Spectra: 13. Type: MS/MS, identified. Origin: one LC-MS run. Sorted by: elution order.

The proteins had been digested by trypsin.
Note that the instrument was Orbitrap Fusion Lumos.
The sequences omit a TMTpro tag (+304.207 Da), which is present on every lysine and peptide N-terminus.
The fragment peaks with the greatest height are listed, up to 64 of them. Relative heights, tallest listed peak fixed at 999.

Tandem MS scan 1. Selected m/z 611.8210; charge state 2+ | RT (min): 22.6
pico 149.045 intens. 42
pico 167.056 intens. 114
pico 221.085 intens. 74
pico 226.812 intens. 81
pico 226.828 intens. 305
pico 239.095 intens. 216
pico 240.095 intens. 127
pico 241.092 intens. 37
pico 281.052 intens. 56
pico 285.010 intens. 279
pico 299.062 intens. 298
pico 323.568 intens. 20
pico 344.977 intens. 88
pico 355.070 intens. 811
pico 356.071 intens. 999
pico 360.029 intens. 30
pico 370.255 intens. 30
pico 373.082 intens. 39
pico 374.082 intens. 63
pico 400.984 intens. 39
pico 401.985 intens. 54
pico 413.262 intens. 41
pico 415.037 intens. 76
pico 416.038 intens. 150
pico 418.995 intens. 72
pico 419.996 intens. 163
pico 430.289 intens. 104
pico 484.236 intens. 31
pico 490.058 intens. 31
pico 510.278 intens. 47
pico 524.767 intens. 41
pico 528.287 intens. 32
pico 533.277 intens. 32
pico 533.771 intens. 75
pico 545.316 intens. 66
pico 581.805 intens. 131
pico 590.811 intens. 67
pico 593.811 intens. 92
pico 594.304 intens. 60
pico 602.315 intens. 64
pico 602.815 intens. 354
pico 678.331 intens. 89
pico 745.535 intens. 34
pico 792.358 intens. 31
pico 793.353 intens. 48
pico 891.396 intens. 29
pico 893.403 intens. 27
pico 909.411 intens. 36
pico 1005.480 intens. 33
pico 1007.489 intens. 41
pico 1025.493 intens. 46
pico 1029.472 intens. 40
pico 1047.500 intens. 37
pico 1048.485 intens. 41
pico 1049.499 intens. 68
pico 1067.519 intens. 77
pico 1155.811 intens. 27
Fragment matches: 430.29 y3; 545.32 y4; 678.33 b3; 793.35 b4; 524.77 b6^2+; 413.26 y3-NH3; 528.29 y4-NH3; 602.82 precursor-H2O^2+
Candidate peptides:
1) EEDDRVR | good, 85%
Error: +0.0 ppm | Matched intensity: 12% | Bond coverage: 3 of 6 | Order taken from the database: E1-D3, R5-V6

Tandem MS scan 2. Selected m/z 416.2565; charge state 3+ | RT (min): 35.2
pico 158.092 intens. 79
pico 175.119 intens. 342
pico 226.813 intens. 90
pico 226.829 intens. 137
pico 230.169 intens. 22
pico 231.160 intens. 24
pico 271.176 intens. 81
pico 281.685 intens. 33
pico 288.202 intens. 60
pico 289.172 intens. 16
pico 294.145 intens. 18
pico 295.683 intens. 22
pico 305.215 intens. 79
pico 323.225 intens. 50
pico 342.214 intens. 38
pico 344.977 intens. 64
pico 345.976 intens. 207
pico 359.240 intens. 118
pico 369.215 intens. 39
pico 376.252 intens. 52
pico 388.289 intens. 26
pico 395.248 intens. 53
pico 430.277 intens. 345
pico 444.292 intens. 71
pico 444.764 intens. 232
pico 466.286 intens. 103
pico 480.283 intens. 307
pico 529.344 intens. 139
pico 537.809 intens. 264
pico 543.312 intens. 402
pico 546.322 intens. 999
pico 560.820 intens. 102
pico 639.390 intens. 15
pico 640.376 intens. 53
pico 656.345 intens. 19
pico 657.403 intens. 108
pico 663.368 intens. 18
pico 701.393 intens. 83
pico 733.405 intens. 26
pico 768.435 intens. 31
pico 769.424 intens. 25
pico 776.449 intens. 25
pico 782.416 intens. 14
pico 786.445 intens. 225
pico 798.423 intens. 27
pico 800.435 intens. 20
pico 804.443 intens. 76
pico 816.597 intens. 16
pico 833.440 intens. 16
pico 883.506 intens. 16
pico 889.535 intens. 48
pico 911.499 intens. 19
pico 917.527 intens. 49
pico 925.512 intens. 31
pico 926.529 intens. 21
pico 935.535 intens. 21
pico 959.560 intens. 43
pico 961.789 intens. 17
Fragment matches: 175.12 y1; 288.20 y2; 359.24 y3; 430.28 y4; 529.34 y5; 657.40 y6; 786.45 y7; 231.16 b1^2+; 295.68 b2^2+; 444.76 b5^2+; 959.56 b6; 480.28 b6^2+; 158.09 y1-NH3; 271.18 y2-NH3; 342.21 y3-NH3; 640.38 y6-NH3; 768.44 y7-H2O; 769.42 y7-NH3; 701.39 b3-NH3; 305.22 tag ion
Candidate peptides:
1) REQVAALR | firm, 99%
Error: -0.1 ppm | Matched intensity: 43% | Bond coverage: 7 of 7 | Order taken from the database: none

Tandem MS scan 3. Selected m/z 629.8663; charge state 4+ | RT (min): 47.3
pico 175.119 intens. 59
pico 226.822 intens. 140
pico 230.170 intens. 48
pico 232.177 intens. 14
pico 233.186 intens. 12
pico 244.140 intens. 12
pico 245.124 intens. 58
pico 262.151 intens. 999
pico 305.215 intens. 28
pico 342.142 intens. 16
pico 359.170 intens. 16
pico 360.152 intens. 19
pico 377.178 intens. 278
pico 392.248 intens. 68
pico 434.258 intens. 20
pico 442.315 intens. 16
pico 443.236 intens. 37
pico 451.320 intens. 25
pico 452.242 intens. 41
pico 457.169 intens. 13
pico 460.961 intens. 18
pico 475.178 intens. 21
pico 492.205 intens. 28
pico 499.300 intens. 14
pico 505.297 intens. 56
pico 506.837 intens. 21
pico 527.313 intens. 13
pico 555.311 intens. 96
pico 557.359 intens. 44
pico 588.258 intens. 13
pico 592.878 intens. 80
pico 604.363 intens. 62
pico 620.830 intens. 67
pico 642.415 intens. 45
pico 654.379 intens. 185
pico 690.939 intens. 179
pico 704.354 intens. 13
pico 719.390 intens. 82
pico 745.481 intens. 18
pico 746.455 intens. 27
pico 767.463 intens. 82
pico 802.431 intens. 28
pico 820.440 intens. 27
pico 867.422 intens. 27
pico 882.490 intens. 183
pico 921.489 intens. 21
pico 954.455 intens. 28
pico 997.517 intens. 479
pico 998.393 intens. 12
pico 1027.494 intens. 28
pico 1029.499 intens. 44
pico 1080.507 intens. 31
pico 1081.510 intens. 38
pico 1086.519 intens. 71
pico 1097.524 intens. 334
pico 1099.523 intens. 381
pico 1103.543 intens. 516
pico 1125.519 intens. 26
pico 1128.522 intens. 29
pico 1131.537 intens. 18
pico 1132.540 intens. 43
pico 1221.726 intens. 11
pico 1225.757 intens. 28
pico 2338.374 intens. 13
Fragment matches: 451.32 y1; 442.32 y2^2+; 506.84 y3^2+; 557.36 y4^2+; 592.88 y5^2+; 642.42 y6^2+; 690.94 y7^2+; 460.96 y7^3+; 434.26 b1; 505.30 b2; 604.36 b3; 719.39 b4; 820.44 b5; 921.49 b6; 746.46 y8-NH3^2+; 802.43 b5-H2O; 305.22 tag ion
Candidate peptides:
1) EAVDTTSQPVATEKK | good, 90%
Error: +1.8 ppm | Matched intensity: 14% | Bond coverage: 13 of 14 | Order taken from the database: S7-Q8
Probable co-eluting peptide: SYVLDDSR/2 at m/z 629.83, with 175.12 y1; 262.15 y2; 377.18 y3; 492.21 y4; 555.31 b2; 654.38 b3; 704.35 y6; 767.46 b4; 867.42 y7; 882.49 b5; 997.52 b6

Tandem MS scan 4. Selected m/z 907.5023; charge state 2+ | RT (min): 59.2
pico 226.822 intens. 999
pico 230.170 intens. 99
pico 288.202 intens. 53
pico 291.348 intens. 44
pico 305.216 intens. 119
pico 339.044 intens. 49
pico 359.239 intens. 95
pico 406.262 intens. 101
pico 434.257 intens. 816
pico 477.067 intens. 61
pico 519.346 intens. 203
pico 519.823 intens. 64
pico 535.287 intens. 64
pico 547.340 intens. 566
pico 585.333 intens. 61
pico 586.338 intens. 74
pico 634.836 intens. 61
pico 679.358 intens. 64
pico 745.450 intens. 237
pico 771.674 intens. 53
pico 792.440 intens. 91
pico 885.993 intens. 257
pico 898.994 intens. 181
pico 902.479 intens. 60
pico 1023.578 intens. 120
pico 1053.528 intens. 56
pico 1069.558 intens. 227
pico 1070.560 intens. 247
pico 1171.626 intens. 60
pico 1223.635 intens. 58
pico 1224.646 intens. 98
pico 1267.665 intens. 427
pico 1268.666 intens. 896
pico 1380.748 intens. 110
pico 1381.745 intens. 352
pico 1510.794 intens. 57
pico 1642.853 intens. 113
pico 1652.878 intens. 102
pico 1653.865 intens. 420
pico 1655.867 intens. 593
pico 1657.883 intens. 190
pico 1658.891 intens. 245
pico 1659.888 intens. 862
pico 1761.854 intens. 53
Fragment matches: 288.20 y2; 359.24 y3; 585.33 y5; 1069.56 y10; 535.29 y10^2+; 1267.67 y12; 1380.75 y13; 434.26 b1; 547.34 b2; 745.45 b4; 406.26 a1; 519.35 a2; 898.99 precursor-NH3^2+; 305.22 tag ion; 1070.56 y10 M+1
Candidate peptides:
1) ELPTPASQTPEALR | good, 90%
Error: -0.3 ppm | Matched intensity: 36% | Bond coverage: 6 of 13 | Order taken from the database: P3-T4, P5-T9, P10-E11, L13-R14

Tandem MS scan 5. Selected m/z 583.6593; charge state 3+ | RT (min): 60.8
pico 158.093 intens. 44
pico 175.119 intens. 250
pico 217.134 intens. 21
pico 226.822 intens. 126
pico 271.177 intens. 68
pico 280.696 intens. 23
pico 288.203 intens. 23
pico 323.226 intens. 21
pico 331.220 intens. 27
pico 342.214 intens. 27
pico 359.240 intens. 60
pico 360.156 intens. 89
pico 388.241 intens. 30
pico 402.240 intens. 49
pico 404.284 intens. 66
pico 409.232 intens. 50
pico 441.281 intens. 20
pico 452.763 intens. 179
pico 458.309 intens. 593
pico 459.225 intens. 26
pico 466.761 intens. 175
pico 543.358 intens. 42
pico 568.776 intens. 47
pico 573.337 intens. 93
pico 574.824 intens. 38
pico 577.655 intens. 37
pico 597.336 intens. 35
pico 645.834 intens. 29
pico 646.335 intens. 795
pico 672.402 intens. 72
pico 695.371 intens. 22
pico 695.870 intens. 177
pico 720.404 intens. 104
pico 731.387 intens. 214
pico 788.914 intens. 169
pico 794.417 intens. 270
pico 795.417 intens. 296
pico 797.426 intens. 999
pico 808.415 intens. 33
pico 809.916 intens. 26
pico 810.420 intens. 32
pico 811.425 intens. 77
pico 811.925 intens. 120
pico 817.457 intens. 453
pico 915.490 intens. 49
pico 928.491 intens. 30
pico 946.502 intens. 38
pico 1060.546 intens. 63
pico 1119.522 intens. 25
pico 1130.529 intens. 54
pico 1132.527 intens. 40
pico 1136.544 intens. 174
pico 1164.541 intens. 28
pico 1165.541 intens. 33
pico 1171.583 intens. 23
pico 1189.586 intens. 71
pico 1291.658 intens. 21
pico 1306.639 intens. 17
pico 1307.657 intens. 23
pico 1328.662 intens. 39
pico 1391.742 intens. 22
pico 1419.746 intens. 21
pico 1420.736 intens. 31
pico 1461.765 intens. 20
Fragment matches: 175.12 y1; 288.20 y2; 359.24 y3; 458.31 y4; 573.34 y5; 720.40 y6; 817.46 y7; 409.23 y7^2+; 946.50 y8; 1060.55 y9; 1189.59 y10; 404.28 b1; 280.70 b2^2+; 402.24 b4^2+; 466.76 b5^2+; 1291.66 b8; 646.34 b8^2+; 695.87 b9^2+; 1461.77 b10; 731.39 b10^2+; 158.09 y1-NH3; 271.18 y2-NH3; 342.21 y3-NH3; 441.28 y4-NH3; 928.49 y8-H2O; 1171.58 y10-H2O; 1328.66 y11-NH3; 543.36 b2-NH3; 672.40 b3-NH3; 915.49 b5-NH3; 577.66 precursor-H2O^3+; 360.16 int(PFD); 459.23 int(PFDV)
Candidate peptides:
1) VRENEPFDVALR | firm, 99%
Error: +1.1 ppm | Matched intensity: 56% | Bond coverage: 11 of 11 | Order taken from the database: none

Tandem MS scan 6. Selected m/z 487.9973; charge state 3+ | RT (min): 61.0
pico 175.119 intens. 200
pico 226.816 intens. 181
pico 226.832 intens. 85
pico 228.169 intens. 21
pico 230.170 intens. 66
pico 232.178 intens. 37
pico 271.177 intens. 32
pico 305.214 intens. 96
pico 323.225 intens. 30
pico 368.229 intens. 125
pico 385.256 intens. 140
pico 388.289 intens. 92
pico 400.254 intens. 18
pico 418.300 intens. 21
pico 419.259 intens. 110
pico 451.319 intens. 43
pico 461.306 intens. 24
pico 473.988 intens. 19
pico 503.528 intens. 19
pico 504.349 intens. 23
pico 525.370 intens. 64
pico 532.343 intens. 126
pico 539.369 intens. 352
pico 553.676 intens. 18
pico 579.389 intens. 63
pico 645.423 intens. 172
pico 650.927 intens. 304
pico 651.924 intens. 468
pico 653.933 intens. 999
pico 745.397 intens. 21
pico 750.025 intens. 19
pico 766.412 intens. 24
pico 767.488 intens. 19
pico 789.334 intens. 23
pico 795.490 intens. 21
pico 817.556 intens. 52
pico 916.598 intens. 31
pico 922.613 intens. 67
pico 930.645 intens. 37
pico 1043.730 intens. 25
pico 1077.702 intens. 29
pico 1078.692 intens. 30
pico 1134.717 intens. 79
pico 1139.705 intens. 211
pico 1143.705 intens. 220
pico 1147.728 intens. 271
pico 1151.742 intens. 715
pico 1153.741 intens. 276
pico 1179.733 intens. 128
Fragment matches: 175.12 y1; 385.26 y3; 817.56 y4; 930.65 y5; 1043.73 y6; 419.26 b1; 532.34 b2; 645.42 b3; 539.37 b4^2+; 271.18 y2-NH3; 368.23 y3-NH3; 504.35 a2; 305.21 tag ion
Candidate peptides:
1) NLLKPLR | firm, 99%
Error: +0.9 ppm | Matched intensity: 24% | Bond coverage: 5 of 6 | Order taken from the database: P5-L6

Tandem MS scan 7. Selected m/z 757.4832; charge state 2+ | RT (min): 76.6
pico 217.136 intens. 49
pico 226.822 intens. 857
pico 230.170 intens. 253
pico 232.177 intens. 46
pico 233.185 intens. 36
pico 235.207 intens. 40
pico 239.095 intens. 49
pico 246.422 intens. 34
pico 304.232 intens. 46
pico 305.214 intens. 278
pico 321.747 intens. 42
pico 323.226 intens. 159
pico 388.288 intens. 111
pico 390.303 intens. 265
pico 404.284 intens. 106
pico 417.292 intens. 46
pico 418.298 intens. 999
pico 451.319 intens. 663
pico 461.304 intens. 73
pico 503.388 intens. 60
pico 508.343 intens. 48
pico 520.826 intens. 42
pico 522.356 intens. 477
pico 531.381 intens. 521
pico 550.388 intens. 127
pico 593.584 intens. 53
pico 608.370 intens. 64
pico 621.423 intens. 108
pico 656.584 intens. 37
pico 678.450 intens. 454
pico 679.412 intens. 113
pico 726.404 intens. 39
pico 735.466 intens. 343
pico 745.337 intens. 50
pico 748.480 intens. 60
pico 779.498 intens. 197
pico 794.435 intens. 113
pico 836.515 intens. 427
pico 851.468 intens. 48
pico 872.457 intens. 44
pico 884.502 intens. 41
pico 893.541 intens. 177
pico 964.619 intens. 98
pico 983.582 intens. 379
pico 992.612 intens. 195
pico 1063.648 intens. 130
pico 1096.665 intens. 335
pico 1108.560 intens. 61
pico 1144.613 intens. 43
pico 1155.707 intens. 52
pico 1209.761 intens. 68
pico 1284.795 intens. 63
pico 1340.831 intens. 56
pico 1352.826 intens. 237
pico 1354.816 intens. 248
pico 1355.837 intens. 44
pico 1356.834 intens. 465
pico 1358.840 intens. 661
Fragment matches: 451.32 y1; 522.36 y2; 621.42 y3; 735.47 y5; 983.58 y7; 1096.67 y8; 418.30 b1; 531.38 b2; 678.45 b3; 779.50 b4; 836.52 b5; 893.54 b6; 992.61 b7; 1063.65 b8; 390.30 a1; 503.39 a2; 964.62 a7; 748.48 precursor-H2O^2+; 305.21 tag ion
Candidate peptides:
1) LIFTGGVAK | firm, 99%
Error: -0.4 ppm | Matched intensity: 56% | Bond coverage: 8 of 8 | Order taken from the database: none

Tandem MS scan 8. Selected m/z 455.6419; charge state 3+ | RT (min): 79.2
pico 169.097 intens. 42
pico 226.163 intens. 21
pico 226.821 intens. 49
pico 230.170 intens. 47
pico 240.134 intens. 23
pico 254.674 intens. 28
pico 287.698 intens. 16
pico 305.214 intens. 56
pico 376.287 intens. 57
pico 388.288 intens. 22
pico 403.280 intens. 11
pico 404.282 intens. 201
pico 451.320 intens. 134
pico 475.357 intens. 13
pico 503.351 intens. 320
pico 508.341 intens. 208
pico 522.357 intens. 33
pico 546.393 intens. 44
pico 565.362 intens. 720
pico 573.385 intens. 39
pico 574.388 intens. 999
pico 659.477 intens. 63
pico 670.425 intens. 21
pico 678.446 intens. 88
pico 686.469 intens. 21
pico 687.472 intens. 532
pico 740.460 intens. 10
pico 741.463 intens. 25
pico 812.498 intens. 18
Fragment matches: 451.32 y1; 226.16 y1^2+; 508.34 y2; 254.67 y2^2+; 565.36 y3; 678.45 y4; 404.28 b1; 503.35 b2; 574.39 b3; 687.47 b4; 376.29 a1; 475.36 a2; 546.39 a3; 659.48 a4; 305.21 tag ion
Candidate peptides:
1) VVALLGGK | firm, 99%
Error: -0.7 ppm | Matched intensity: 90% | Bond coverage: 7 of 7 | Order taken from the database: none

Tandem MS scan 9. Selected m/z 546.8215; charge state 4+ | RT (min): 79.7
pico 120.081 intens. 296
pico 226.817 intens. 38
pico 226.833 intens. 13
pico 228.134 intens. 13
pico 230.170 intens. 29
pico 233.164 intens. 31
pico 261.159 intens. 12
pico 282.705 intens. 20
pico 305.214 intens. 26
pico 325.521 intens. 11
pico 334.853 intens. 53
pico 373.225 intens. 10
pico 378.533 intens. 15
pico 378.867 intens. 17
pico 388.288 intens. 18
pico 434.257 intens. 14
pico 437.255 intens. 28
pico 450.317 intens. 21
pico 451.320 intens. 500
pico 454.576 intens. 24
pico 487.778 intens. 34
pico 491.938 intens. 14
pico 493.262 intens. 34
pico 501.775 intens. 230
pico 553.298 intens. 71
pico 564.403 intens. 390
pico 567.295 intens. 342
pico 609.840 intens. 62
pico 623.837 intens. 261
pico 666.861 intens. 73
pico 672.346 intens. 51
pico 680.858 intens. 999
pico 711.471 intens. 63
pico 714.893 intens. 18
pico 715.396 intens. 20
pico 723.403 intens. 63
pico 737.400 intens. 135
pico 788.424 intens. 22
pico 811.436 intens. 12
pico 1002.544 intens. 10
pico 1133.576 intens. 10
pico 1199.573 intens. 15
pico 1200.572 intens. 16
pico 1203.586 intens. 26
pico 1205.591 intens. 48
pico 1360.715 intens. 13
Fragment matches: 451.32 y1; 564.40 y2; 282.71 y2^2+; 711.47 y3; 373.23 b3^2+; 437.26 b4^2+; 1002.54 b5; 501.78 b5^2+; 334.85 b5^3+; 1133.58 b6; 567.30 b6^2+; 378.53 b6^3+; 623.84 b7^2+; 1360.72 b8; 680.86 b8^2+; 737.40 b9^2+; 491.94 b9^3+; 493.26 b5-NH3^2+; 672.35 b8-NH3^2+; 228.13 int(LN); 233.16 int(LF-CO); 261.16 int(LF); 120.08 imm F; 305.21 tag ion; 378.87 b6^3+ M+1
Candidate peptides:
1) RFHQEMLNLFLK | firm, 99%
Error: +1.6 ppm | Matched intensity: 85% | Bond coverage: 9 of 11 | Order taken from the database: R1-H3

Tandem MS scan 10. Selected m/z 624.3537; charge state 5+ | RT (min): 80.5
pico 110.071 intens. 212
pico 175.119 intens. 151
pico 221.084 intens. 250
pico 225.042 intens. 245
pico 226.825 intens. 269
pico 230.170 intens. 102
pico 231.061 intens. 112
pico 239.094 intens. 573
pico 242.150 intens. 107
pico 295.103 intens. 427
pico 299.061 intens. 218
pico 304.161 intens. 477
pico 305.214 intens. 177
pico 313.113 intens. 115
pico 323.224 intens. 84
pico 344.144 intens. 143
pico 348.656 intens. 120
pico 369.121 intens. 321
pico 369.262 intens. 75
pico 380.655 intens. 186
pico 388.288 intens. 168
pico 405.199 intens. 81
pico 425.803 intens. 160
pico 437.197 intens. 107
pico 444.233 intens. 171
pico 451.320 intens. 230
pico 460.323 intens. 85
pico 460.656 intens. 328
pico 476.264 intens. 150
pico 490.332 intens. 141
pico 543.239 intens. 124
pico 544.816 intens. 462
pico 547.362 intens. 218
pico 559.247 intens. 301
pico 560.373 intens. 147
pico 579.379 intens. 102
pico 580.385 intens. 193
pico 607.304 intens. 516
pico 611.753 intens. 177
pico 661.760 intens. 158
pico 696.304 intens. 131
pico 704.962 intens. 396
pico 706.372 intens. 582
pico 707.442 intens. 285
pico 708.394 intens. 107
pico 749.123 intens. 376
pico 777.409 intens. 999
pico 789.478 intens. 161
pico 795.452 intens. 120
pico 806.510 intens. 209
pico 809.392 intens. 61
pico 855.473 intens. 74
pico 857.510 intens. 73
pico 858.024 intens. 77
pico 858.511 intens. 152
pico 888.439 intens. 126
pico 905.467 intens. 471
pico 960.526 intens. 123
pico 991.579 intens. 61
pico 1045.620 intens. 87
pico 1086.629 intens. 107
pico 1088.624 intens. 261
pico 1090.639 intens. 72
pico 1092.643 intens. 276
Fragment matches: 175.12 y1; 304.16 y2; 380.66 y6^2+; 437.20 y7^2+; 369.26 b1^2+; 425.80 b2^2+; 460.66 b4^3+; 547.36 b6^3+; 580.39 b7^3+; 661.76 b9^3+; 749.12 b11^3+; 559.25 y5-CH4SO; 696.30 y6-CH4SO; 348.66 y6-CH4SO^2+; 809.39 y7-CH4SO; 405.20 y7-CH4SO^2+; 110.07 imm H; 305.21 tag ion
Candidate peptides:
1) KLPKPYVMLFDLHGM[Oxidation]DER | good, 95%
Error: -0.5 ppm | Matched intensity: 26% | Bond coverage: 10 of 17 | Order taken from the database: P3-K4, P5-Y6, M8-L9, F10-D11, H13-D16
Probable co-eluting peptide: VVGFVLGKPPVSEQK/4 at m/z 624.89, with 451.32 y1; 560.37 b3; 579.38 y2; 707.44 b4; 795.45 y4; 806.51 b5; 991.58 y6; 1088.62 y7

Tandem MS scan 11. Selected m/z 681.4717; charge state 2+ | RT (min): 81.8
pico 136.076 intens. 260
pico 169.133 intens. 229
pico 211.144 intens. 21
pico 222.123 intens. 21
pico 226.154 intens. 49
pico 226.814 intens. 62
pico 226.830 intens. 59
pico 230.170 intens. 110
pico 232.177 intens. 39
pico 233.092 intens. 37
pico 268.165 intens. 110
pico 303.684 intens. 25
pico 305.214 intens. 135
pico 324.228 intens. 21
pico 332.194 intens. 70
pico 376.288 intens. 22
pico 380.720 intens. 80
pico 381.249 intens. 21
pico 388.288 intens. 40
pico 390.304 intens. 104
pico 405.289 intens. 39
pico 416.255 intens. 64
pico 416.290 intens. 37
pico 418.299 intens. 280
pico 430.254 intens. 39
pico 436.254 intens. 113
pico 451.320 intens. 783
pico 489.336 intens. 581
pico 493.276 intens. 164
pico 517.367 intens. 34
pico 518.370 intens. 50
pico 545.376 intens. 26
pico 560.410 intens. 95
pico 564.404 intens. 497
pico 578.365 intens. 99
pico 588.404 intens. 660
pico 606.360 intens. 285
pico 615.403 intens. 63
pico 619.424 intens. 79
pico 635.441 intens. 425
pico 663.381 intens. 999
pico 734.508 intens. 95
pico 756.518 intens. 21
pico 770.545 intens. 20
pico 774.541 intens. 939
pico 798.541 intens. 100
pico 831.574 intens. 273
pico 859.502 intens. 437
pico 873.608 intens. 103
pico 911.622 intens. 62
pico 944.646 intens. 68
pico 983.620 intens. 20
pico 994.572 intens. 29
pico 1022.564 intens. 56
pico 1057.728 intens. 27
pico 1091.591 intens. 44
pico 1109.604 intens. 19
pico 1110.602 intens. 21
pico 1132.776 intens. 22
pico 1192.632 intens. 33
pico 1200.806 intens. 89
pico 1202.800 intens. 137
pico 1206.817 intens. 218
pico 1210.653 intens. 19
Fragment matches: 451.32 y1; 564.40 y2; 774.54 y4; 873.61 y5; 944.65 y6; 418.30 b1; 489.34 b2; 588.40 b3; 798.54 b5; 911.62 b6; 390.30 a1; 560.41 a3; 770.55 a5; 211.14 int(PL); 268.17 int(AVP); 324.23 int(PLI); 381.25 int(AVPL); 305.21 tag ion
Candidate peptides:
1) LAVPLIK | good, 85%
Error: -1.1 ppm | Matched intensity: 47% | Bond coverage: 5 of 6 | Order taken from the database: P4-L5
Probable co-eluting peptide: MGLGPVYSTPVALK/3 at m/z 681.07, with 493.28 b2; 606.36 b3; 635.44 y3; 663.38 b4; 734.51 y4; 859.50 b6; 1022.56 b7; 1109.60 b8; 1210.65 b9

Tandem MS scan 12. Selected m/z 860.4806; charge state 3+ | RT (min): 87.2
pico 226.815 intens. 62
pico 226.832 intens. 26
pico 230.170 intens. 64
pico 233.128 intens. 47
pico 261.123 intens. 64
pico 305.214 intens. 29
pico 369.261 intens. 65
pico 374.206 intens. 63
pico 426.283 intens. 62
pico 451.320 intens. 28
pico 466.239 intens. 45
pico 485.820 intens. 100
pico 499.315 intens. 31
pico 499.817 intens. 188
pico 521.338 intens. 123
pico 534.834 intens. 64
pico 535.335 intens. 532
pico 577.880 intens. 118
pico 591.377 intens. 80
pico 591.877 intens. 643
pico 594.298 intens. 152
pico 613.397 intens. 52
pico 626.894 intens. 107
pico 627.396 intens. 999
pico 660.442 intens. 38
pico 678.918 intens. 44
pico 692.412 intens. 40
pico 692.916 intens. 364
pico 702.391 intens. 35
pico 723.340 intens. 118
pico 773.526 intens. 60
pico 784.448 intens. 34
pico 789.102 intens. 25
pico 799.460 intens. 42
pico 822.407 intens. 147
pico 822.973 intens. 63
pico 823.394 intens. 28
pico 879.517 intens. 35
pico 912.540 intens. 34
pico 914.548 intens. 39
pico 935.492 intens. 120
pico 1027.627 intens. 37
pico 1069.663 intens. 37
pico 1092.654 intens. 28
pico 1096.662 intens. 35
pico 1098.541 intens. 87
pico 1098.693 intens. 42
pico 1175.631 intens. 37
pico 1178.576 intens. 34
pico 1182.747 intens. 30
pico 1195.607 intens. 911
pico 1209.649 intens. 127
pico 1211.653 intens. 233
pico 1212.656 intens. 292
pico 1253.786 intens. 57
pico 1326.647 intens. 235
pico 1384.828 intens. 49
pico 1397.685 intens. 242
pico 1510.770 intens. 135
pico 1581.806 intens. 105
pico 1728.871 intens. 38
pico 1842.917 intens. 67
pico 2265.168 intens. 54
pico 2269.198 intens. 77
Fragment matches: 466.24 y4; 594.30 y5; 723.34 y6; 822.41 y7; 935.49 y8; 1195.61 y10; 1326.65 y11; 1397.69 y12; 1510.77 y13; 1581.81 y14; 1728.87 y15; 1842.92 y16; 369.26 b1^2+; 426.28 b2^2+; 499.82 b3^2+; 1069.66 b4; 535.34 b4^2+; 1182.75 b5; 591.88 b5^2+; 1253.79 b6; 627.40 b6^2+; 1384.83 b7; 692.92 b7^2+; 822.97 b9^2+; 879.52 b10^2+; 1178.58 y10-NH3; 233.13 int(PY-CO); 261.12 int(PY); 374.21 int(PYL); 305.21 tag ion
Candidate peptides:
1) KNFALAMPYLVEQGFSR | firm, 99%
Error: -1.1 ppm | Matched intensity: 71% | Bond coverage: 12 of 16 | Order taken from the database: P8-Y9, G14-R17

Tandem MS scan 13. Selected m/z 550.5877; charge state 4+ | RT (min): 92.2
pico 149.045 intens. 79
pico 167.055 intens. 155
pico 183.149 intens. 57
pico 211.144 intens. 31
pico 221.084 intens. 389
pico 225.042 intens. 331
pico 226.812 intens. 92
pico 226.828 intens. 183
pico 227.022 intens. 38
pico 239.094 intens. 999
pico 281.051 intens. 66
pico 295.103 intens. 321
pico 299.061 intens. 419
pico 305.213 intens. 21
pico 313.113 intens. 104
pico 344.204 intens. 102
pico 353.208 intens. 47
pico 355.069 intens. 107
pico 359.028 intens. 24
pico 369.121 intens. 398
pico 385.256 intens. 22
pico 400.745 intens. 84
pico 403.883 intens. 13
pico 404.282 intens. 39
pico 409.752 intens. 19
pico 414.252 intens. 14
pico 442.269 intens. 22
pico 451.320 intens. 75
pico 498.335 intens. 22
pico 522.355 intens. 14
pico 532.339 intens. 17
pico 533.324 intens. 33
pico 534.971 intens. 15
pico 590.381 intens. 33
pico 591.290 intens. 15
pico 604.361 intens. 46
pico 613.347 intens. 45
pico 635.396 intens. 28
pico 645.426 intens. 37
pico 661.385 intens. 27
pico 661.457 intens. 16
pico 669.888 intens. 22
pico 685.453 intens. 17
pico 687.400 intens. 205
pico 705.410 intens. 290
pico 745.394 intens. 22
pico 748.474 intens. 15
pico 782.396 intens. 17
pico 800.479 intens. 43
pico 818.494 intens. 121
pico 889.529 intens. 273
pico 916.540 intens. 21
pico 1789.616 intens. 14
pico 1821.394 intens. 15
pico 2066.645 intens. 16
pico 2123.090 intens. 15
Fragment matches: 385.26 y3; 498.34 y4; 635.40 y5; 748.47 y6; 532.34 b2; 645.43 b3; 442.27 b5^2+; 613.35 b8^2+; 669.89 b9^2+; 661.39 b9-NH3^2+; 305.21 tag ion
Candidate peptides:
1) INLHTVQDLLLHLPLR | good, 90%
Error: -0.3 ppm | Matched intensity: 5% | Bond coverage: 9 of 15 | Order taken from the database: I1-N2, H4-T5, V6-D8, P14-R16